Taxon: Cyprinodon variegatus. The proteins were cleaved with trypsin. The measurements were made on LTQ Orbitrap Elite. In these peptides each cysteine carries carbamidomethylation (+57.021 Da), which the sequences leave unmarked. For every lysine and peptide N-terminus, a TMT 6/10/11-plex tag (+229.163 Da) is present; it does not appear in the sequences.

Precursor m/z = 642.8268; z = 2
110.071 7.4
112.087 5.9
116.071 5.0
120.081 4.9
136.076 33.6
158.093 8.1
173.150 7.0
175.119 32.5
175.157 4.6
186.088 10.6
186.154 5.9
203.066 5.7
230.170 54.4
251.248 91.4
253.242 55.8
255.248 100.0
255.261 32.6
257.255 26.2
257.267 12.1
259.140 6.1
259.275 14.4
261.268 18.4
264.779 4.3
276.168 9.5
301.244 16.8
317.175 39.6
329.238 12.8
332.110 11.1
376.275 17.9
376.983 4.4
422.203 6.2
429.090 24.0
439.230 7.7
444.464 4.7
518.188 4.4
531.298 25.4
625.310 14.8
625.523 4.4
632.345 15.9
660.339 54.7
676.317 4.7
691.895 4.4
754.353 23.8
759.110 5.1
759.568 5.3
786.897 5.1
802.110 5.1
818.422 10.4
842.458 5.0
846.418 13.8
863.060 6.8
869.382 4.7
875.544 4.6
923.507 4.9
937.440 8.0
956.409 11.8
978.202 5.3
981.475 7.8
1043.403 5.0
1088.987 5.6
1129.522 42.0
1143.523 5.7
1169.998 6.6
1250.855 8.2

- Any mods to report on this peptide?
  No, nothing to report.

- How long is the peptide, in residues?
  Peptide length = 8 residues.

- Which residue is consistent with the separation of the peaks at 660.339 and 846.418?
  Subtraction gives 186.079, which matches the residue mass of tryptophan (W) (186.079).

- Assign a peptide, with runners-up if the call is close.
  VSDEWYTR - 0.99

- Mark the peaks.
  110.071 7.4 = ?
112.087 5.9 = immonium R-NH3
116.071 5.0 = ?
120.081 4.9 = ?
136.076 33.6 = immonium Y
158.093 8.1 = y1-NH3
173.150 7.0 = ?
175.119 32.5 = y1
175.157 4.6 = ?
186.088 10.6 = ?
186.154 5.9 = ?
203.066 5.7 = ?
230.170 54.4 = intact tag
251.248 91.4 = ?
253.242 55.8 = ?
255.248 100.0 = ?
255.261 32.6 = ?
257.255 26.2 = ?
257.267 12.1 = ?
259.140 6.1 = y2-NH3
259.275 14.4 = ?
261.268 18.4 = ?
264.779 4.3 = ?
276.168 9.5 = y2
301.244 16.8 = a1
317.175 39.6 = ?
329.238 12.8 = b1
332.110 11.1 = internal-SDE
376.275 17.9 = ?
376.983 4.4 = ?
422.203 6.2 = y3-NH3
429.090 24.0 = ?
439.230 7.7 = y3
444.464 4.7 = ?
518.188 4.4 = internal-SDEW
531.298 25.4 = b3
625.310 14.8 = y4
625.523 4.4 = ?
632.345 15.9 = a4
660.339 54.7 = b4
676.317 4.7 = ?
691.895 4.4 = ?
754.353 23.8 = y5
759.110 5.1 = ?
759.568 5.3 = ?
786.897 5.1 = ?
802.110 5.1 = ?
818.422 10.4 = a5
842.458 5.0 = ?
846.418 13.8 = b5
863.060 6.8 = ?
869.382 4.7 = y6
875.544 4.6 = ?
923.507 4.9 = ?
937.440 8.0 = ?
956.409 11.8 = y7
978.202 5.3 = ?
981.475 7.8 = ?
1043.403 5.0 = ?
1088.987 5.6 = ?
1129.522 42.0 = ?
1143.523 5.7 = ?
1169.998 6.6 = ?
1250.855 8.2 = ?

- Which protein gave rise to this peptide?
  Collagen alpha-1(XII) chain (A0A3Q2DYK5), residues 2101 to 2108 (other genes whose proteins hold it: 1).

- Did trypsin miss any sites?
  None.

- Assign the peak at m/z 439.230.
  Identity of m/z 439.230: y3 - the last 3 residues (YTR), charge 1+.